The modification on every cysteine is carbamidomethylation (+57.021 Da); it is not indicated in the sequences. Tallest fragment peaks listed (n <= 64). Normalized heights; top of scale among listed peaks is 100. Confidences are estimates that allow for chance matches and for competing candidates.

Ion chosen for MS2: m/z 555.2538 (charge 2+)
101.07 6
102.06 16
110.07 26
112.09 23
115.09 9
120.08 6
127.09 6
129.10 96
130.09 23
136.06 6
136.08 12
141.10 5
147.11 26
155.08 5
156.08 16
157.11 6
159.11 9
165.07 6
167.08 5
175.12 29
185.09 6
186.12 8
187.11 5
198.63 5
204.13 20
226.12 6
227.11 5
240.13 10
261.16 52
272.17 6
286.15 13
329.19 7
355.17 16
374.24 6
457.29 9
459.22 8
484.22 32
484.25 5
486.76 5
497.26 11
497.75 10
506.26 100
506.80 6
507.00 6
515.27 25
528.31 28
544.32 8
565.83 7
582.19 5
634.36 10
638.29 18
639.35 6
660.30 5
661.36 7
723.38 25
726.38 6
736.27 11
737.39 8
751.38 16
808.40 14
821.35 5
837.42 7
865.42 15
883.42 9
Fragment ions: nothing assigned
Proposed sequence: not identified
Observed mass: 1108.493 Da

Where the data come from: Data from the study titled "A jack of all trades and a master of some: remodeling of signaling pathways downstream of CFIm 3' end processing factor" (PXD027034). Material from Homo sapiens was analysed. Sample details: material: cultured cells (cell line). Mass spectrometer used: Q Exactive HF.